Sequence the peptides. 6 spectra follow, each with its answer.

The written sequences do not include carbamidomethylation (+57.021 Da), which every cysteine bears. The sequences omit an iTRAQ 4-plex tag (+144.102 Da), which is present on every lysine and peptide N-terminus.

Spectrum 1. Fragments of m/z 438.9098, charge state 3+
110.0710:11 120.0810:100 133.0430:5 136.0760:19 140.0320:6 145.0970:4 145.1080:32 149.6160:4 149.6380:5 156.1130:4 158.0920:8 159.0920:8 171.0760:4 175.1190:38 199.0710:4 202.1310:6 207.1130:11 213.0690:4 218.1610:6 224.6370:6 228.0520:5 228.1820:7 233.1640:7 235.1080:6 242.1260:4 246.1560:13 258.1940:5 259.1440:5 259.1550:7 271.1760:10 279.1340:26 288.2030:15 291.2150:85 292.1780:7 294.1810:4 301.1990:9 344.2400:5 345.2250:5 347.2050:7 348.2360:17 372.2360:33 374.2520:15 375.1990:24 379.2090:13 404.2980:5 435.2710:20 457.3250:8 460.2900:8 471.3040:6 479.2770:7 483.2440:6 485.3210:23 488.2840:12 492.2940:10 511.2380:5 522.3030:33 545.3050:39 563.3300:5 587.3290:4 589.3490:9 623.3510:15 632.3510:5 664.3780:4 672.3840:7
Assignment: TELGFTSFIR
Certainty: near certain, 99%
Competing matches: none close
Modifications: only the fixed ones
Molecular formula: C58[13C]3H95N14[15N]O17
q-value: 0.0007
Protein: Protein disulfide-isomerase A5 (Pdia5, Q921X9)
Organism: Mus musculus
Peak labels:
110.0710 11 ?
120.0810 100 imm. F
133.0430 5 ?
136.0760 19 ?
140.0320 6 ?
145.0970 4 ?
145.1080 32 cleaved tag
149.6160 4 ?
149.6380 5 ?
156.1130 4 ?
158.0920 8 y1-NH3
159.0920 8 ?
171.0760 4 ?
175.1190 38 y1
199.0710 4 ?
202.1310 6 ?
207.1130 11 int(SF-CO)
213.0690 4 ?
218.1610 6 a1
224.6370 6 ?
228.0520 5 ?
228.1820 7 ?
233.1640 7 ?
235.1080 6 int(SF)
242.1260 4 ?
246.1560 13 b1
258.1940 5 ?
259.1440 5 ?
259.1550 7 ?
271.1760 10 y2-NH3
279.1340 26 ?
288.2030 15 y2
291.2150 85 ?
292.1780 7 ?
294.1810 4 ?
301.1990 9 ?
344.2400 5 ?
345.2250 5 ?
347.2050 7 a2
348.2360 17 ?
372.2360 33 ?
374.2520 15 ?
375.1990 24 b2
379.2090 13 ?
404.2980 5 ?
435.2710 20 y3
457.3250 8 ?
460.2900 8 a3
471.3040 6 ?
479.2770 7 ?
483.2440 6 ?
485.3210 23 ?
488.2840 12 b3
492.2940 10 ?
511.2380 5 ?
522.3030 33 y4
545.3050 39 b4
563.3300 5 ?
587.3290 4 ?
589.3490 9 ?
623.3510 15 y5
632.3510 5 ?
664.3780 4 ?
672.3840 7 ?

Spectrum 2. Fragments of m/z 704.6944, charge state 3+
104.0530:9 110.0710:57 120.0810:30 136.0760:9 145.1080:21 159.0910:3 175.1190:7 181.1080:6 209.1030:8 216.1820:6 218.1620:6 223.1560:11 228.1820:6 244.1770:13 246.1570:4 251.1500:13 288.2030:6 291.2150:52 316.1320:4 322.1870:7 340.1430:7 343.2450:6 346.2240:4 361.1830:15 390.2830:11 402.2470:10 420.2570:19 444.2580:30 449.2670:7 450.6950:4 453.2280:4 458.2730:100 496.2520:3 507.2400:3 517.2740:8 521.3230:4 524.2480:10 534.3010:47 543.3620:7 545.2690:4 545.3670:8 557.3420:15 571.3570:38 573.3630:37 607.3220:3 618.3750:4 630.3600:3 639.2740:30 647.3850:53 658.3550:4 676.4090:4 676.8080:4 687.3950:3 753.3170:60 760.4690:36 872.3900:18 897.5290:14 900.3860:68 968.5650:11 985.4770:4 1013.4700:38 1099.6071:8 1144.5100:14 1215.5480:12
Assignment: TDYDNFLMAHLINEK
Certainty: near certain, 99%
Competing matches: none close
Modifications: only the fixed ones
Molecular formula: C89[13C]6H146N22[15N]2O28S
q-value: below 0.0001
Peak labels:
104.0530 9 imm. M
110.0710 57 imm. H
120.0810 30 imm. F
136.0760 9 imm. Y
145.1080 21 cleaved tag
159.0910 3 ?
175.1190 7 ?
181.1080 6 int(AH-CO)
209.1030 8 int(AH)
216.1820 6 ?
218.1620 6 a1
223.1560 11 int(HL-CO)
228.1820 6 ?
244.1770 13 ?
246.1570 4 b1
251.1500 13 int(HL)
288.2030 6 ?
291.2150 52 y1
316.1320 4 ?
322.1870 7 int(AHL)
340.1430 7 int(MAH)
343.2450 6 ?
346.2240 4 ?
361.1830 15 b2
390.2830 11 ?
402.2470 10 y2-H2O
420.2570 19 y2
444.2580 30 ?
449.2670 7 y6²⁺
450.6950 4 ?
453.2280 4 int(LMAH)
458.2730 100 ?
496.2520 3 a3
507.2400 3 ?
517.2740 8 y3-NH3
521.3230 4 ?
524.2480 10 b3
534.3010 47 y3
543.3620 7 ?
545.2690 4 ?
545.3670 8 ?
557.3420 15 ?
571.3570 38 ?
573.3630 37 ?
607.3220 3 ?
618.3750 4 ?
630.3600 3 y4-NH3
639.2740 30 b4
647.3850 53 y4
658.3550 4 ?
676.4090 4 ?
676.8080 4 b10²⁺
687.3950 3 ?
753.3170 60 b5
760.4690 36 y5
872.3900 18 a6
897.5290 14 y6
900.3860 68 b6
968.5650 11 y7
985.4770 4 a7
1013.4700 38 b7
1099.6071 8 y8
1144.5100 14 b8
1215.5480 12 b9

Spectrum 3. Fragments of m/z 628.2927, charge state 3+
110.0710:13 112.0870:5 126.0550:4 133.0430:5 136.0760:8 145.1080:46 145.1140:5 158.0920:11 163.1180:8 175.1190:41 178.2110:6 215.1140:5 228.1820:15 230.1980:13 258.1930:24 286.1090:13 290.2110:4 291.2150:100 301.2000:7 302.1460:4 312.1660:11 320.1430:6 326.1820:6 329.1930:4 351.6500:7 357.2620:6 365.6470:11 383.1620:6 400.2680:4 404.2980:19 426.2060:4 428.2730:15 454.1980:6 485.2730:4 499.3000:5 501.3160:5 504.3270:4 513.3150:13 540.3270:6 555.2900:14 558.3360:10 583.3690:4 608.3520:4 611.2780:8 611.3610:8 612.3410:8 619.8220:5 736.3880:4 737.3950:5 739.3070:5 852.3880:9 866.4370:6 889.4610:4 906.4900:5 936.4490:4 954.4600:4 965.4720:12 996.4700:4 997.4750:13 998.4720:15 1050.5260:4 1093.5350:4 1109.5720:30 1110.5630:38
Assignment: QHCCPAGYTCNVK
Certainty: very likely, 90%
Competing matches: none close
Modifications: only the fixed ones
Molecular formula: C72[13C]6H123N23[15N]2O23S3
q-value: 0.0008
Protein: Progranulin (Grn, P28798)
Organism: Mus musculus
Peak labels:
110.0710 13 imm. H
112.0870 5 ?
126.0550 4 ?
133.0430 5 imm. C(cam)
136.0760 8 imm. Y
145.1080 46 cleaved tag
145.1140 5 ?
158.0920 11 ?
163.1180 8 ?
175.1190 41 ?
178.2110 6 ?
215.1140 5 ?
228.1820 15 ?
230.1980 13 ?
258.1930 24 ?
286.1090 13 ?
290.2110 4 ?
291.2150 100 y1
301.2000 7 ?
302.1460 4 ?
312.1660 11 ?
320.1430 6 ?
326.1820 6 ?
329.1930 4 ?
351.6500 7 ?
357.2620 6 ?
365.6470 11 b4²⁺
383.1620 6 ?
400.2680 4 ?
404.2980 19 ?
426.2060 4 ?
428.2730 15 ?
454.1980 6 ?
485.2730 4 ?
499.3000 5 ?
501.3160 5 ?
504.3270 4 y3
513.3150 13 ?
540.3270 6 ?
555.2900 14 ?
558.3360 10 ?
583.3690 4 ?
608.3520 4 ?
611.2780 8 ?
611.3610 8 ?
612.3410 8 ?
619.8220 5 ?
736.3880 4 ?
737.3950 5 ?
739.3070 5 ?
852.3880 9 ?
866.4370 6 ?
889.4610 4 ?
906.4900 5 ?
936.4490 4 ?
954.4600 4 ?
965.4720 12 ?
996.4700 4 ?
997.4750 13 ?
998.4720 15 ?
1050.5260 4 ?
1093.5350 4 ?
1109.5720 30 ?
1110.5630 38 ?

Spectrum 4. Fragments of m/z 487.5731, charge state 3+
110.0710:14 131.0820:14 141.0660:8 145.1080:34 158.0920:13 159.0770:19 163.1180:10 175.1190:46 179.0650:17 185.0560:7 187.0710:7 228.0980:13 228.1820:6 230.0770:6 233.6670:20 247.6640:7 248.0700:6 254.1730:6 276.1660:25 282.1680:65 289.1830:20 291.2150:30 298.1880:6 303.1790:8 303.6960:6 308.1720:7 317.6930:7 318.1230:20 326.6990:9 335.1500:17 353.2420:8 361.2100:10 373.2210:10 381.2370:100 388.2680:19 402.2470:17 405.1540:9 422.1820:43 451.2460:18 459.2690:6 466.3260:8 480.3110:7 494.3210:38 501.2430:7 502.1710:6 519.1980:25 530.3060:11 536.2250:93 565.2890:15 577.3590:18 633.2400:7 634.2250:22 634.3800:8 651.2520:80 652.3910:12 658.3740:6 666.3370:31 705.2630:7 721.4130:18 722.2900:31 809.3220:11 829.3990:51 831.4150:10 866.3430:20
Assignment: HVLTGSADNSCR
Certainty: near certain, 99%
Competing matches: none close
Modifications: only the fixed ones
Molecular formula: C55[13C]3H97N20[15N]O21S
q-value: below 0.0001
Protein: Eukaryotic translation initiation factor 3 subunit I (Eif3i, Q9QZD9)
Organism: Mus musculus
Peak labels:
110.0710 14 imm. H
131.0820 14 int(TG-CO)
141.0660 8 int(TG-H2O)
145.1080 34 cleaved tag
158.0920 13 y1-NH3
159.0770 19 int(TG)
163.1180 10 ?
175.1190 46 y1
179.0650 17 ?
185.0560 7 ?
187.0710 7 int(AD)
228.0980 13 ?
228.1820 6 ?
230.0770 6 int(DN)
233.6670 20 ?
247.6640 7 b3²⁺
248.0700 6 int(SC)
254.1730 6 a1
276.1660 25 ?
282.1680 65 b1
289.1830 20 b4-H2O²⁺
291.2150 30 ?
298.1880 6 b4²⁺
303.1790 8 ?
303.6960 6 ?
308.1720 7 ?
317.6930 7 b5-H2O²⁺
318.1230 20 y2-NH3
326.6990 9 b5²⁺
335.1500 17 y2
353.2420 8 a2
361.2100 10 b6-H2O²⁺
373.2210 10 ?
381.2370 100 b2
388.2680 19 ?
402.2470 17 ?
405.1540 9 y3-NH3
422.1820 43 y3
451.2460 18 ?
459.2690 6 ?
466.3260 8 a3
480.3110 7 ?
494.3210 38 b3
501.2430 7 ?
502.1710 6 ?
519.1980 25 y4-NH3
530.3060 11 ?
536.2250 93 y4
565.2890 15 ?
577.3590 18 b4-H2O
633.2400 7 y5-H2O
634.2250 22 y5-NH3
634.3800 8 b5-H2O
651.2520 80 y5
652.3910 12 b5
658.3740 6 ?
666.3370 31 ?
705.2630 7 y6-NH3
721.4130 18 b6-H2O
722.2900 31 y6
809.3220 11 y7
829.3990 51 ?
831.4150 10 ?
866.3430 20 y8

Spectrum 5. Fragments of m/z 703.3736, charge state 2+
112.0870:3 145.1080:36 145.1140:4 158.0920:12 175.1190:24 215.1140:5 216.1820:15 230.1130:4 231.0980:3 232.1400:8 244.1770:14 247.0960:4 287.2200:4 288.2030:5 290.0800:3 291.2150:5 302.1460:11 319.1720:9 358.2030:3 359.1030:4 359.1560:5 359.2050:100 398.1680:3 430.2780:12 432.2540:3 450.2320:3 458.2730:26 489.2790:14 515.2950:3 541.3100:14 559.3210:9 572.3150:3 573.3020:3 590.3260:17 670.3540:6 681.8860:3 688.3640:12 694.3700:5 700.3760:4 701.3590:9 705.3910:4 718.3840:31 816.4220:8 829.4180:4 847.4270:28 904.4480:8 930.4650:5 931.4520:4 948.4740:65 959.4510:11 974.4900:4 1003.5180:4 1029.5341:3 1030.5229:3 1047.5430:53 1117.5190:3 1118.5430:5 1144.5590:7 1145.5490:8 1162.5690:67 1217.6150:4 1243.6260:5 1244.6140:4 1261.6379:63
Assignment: VDVTEQTGLSGR
Certainty: near certain, 99%
Competing matches: none close
Modifications: only the fixed ones
Molecular formula: C55[13C]3H100N17[15N]O22
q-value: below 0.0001
Protein: Thioredoxin-related transmembrane protein 1 (Tmx1, Q8VBT0)
Organism: Mus musculus
Peak labels:
112.0870 3 imm. R-NH3
145.1080 36 cleaved tag
145.1140 4 ?
158.0920 12 y1-NH3
175.1190 24 y1
215.1140 5 y2-NH3
216.1820 15 a1
230.1130 4 int(QT)
231.0980 3 int(TE)
232.1400 8 y2
244.1770 14 b1
247.0960 4 ?
287.2200 4 ?
288.2030 5 ?
290.0800 3 ?
291.2150 5 ?
302.1460 11 y3-NH3
319.1720 9 y3
358.2030 3 ?
359.1030 4 ?
359.1560 5 int(TEQ)
359.2050 100 b2
398.1680 3 ?
430.2780 12 a3
432.2540 3 y4
450.2320 3 ?
458.2730 26 b3
489.2790 14 y5
515.2950 3 ?
541.3100 14 b4-H2O
559.3210 9 b4
572.3150 3 y6-H2O
573.3020 3 y6-NH3
590.3260 17 y6
670.3540 6 b5-H2O
681.8860 3 ?
688.3640 12 b5
694.3700 5 precursor-H2O²⁺
700.3760 4 y7-H2O
701.3590 9 y7-NH3
705.3910 4 ?
718.3840 31 y7
816.4220 8 b6
829.4180 4 y8-H2O
847.4270 28 y8
904.4480 8 ?
930.4650 5 y9-H2O
931.4520 4 y9-NH3
948.4740 65 y9
959.4510 11 ?
974.4900 4 b8
1003.5180 4 ?
1029.5341 3 y10-H2O
1030.5229 3 y10-NH3
1047.5430 53 y10
1117.5190 3 ?
1118.5430 5 ?
1144.5590 7 y11-H2O
1145.5490 8 y11-NH3
1162.5690 67 y11
1217.6150 4 ?
1243.6260 5 ?
1244.6140 4 ?
1261.6379 63 ?

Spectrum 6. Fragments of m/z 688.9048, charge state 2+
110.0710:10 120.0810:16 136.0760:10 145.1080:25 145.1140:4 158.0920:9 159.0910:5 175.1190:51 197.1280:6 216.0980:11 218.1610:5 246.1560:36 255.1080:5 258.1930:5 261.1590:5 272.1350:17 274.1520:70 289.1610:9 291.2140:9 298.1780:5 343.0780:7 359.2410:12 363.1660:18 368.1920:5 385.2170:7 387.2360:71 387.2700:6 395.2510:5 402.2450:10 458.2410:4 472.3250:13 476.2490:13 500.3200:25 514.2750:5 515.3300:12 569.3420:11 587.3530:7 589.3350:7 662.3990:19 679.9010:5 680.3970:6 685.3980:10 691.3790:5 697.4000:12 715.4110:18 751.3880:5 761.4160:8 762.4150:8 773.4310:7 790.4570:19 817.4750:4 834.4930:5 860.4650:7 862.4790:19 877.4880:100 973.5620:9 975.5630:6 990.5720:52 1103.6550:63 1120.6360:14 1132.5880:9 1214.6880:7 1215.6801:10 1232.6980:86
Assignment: ELISQFLLNR
Certainty: near certain, 99%
Competing matches: none close
Modifications: only the fixed ones
Molecular formula: C60[13C]3H105N16[15N]O17
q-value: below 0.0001
Protein: Alpha-1-antitrypsin 1-4 (Serpina1d, Q00897)
Organism: Mus musculus
Peak labels:
110.0710 10 ?
120.0810 16 imm. F
136.0760 10 ?
145.1080 25 cleaved tag
145.1140 4 ?
158.0920 9 y1-NH3
159.0910 5 ?
175.1190 51 y1
197.1280 6 ?
216.0980 11 int(SQ)
218.1610 5 ?
246.1560 36 a1
255.1080 5 ?
258.1930 5 ?
261.1590 5 int(FL)
272.1350 17 y2-NH3
274.1520 70 b1
289.1610 9 y2
291.2140 9 ?
298.1780 5 ?
343.0780 7 ?
359.2410 12 a2
363.1660 18 int(SQF)
368.1920 5 ?
385.2170 7 y3-NH3
387.2360 71 b2
387.2700 6 ?
395.2510 5 ?
402.2450 10 y3
458.2410 4 ?
472.3250 13 a3
476.2490 13 int(ISQF)
500.3200 25 b3
514.2750 5 ?
515.3300 12 y4
569.3420 11 b4-H2O
587.3530 7 b4
589.3350 7 ?
662.3990 19 y5
679.9010 5 precursor-H2O²⁺
680.3970 6 precursor-NH3²⁺
685.3980 10 ?
691.3790 5 ?
697.4000 12 b5-H2O
715.4110 18 b5
751.3880 5 ?
761.4160 8 ?
762.4150 8 ?
773.4310 7 y6-NH3
790.4570 19 y6
817.4750 4 ?
834.4930 5 ?
860.4650 7 y7-NH3
862.4790 19 b6
877.4880 100 y7
973.5620 9 ?
975.5630 6 b7
990.5720 52 y8
1103.6550 63 y9
1120.6360 14 ?
1132.5880 9 ?
1214.6880 7 ?
1215.6801 10 ?
1232.6980 86 ?

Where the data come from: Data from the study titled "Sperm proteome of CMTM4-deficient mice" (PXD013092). Derived from Mus musculus. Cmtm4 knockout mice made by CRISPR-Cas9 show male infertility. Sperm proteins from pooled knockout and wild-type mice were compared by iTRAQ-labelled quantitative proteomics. Protein cleavage by trypsin. Spectrometer: Q Exactive.